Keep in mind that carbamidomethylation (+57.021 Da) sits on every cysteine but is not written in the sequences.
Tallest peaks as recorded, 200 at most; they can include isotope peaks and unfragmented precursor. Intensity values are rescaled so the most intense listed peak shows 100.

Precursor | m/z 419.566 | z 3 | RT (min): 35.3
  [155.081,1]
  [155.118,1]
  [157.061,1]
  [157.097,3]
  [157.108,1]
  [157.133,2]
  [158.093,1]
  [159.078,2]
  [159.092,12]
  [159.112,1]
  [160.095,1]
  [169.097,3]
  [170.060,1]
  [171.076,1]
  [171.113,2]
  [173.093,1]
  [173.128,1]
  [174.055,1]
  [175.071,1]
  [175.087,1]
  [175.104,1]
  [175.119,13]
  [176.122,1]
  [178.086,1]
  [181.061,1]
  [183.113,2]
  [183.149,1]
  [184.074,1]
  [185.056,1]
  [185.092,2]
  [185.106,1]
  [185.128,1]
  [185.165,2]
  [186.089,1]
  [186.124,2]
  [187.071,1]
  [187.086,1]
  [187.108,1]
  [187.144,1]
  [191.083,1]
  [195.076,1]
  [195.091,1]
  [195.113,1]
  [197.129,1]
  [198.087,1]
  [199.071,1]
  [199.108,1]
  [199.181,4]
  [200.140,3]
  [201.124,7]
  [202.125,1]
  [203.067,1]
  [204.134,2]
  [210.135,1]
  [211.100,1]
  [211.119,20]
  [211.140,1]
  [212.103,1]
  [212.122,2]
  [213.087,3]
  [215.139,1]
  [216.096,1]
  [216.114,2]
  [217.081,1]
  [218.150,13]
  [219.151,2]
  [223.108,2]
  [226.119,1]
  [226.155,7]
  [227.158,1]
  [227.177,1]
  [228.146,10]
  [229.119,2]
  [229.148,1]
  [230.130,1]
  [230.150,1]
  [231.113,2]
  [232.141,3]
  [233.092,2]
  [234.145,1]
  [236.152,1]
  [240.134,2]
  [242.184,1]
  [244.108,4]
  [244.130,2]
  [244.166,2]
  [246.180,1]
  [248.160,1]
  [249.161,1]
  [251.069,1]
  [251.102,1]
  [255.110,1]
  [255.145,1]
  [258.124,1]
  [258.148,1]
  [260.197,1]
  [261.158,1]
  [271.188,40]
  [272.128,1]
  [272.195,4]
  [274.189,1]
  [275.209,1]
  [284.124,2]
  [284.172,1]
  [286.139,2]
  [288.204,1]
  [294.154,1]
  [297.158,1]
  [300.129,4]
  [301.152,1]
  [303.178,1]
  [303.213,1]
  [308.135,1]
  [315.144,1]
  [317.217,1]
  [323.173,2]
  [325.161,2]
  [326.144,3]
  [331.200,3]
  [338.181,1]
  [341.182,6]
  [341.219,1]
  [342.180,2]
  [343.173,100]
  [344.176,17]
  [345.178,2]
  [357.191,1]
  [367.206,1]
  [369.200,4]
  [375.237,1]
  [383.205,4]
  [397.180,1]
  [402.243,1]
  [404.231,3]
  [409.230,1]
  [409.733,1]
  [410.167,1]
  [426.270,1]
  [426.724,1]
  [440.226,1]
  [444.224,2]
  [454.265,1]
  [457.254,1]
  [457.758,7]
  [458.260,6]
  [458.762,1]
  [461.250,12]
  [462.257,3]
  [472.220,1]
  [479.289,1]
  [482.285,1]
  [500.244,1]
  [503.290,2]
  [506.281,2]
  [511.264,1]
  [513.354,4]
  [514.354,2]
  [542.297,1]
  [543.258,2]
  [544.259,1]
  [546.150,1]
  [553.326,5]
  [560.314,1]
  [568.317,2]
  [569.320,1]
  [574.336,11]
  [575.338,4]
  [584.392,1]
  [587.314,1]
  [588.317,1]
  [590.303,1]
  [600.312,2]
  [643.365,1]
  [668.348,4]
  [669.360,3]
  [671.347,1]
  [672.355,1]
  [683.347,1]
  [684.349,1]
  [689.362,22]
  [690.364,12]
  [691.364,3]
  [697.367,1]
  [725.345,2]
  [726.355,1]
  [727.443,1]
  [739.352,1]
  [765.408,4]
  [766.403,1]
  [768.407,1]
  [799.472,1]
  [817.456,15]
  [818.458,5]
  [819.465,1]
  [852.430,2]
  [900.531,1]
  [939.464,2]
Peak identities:
218.150 → y2 +AK
404.231 → y3 +W
461.250 → y4 +G
574.336 → y5 +I
689.362 → y6 +D
817.456 → y7 +K
409.230 → y7 2+
457.758 → y8 2+ +P
228.146 → b2 +AR
343.173 → b3 +D
440.226 → b4 +P
568.317 → b5 +K
683.347 → b6 +D
342.180 → b6 2+
200.140 → y2-H2O
201.124 → y2-NH3
444.224 → y4-NH3
671.347 → y6-H2O
210.135 → b2-H2O
211.119 → b2-NH3
325.161 → b3-H2O
326.144 → b3-NH3
212.103 → b4-NH3 2+
511.264 → b9-H2O 2+
171.113 → internal-IG
185.092 → internal-DP-CO
213.087 → internal-DP
216.114 → internal-GW-CO
226.155 → internal-PK
229.119 → internal-DI
230.130 → internal-WA-CO
244.108 → internal-GW
244.130 → internal-KD
258.124 → internal-WA
286.139 → internal-DIG
315.144 → internal-GWA
341.182 → internal-DPK
357.191 → internal-IGW
454.265 → internal-PKDI
472.220 → internal-DIGW
697.367 → internal-PKDIGW
159.092 → imm. W
160.095 → imm. W 13C
202.125 → y2-NH3 13C
212.122 → b2-NH3 13C
227.158 → internal-PK 13C
229.148 → b2 13C
344.176 → b3 13C
345.178 → b3 13C2
409.733 → y7 2+ 13C
458.260 → y8 2+ 13C
458.762 → y8 2+ 13C2
462.257 → y4 13C
569.320 → b5 13C
575.338 → y5 13C
690.364 → y6 13C
691.364 → y6 13C2
818.458 → y7 13C
819.465 → y7 13C2
Candidates:
1. ARDPKDIGWAK (prob. 0.99)
Intensity explained: 62%; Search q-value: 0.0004; Precursor neutral mass: 1255.676 Da

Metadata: The digest was prepared with trypsin. MS/MS acquired on Q Exactive.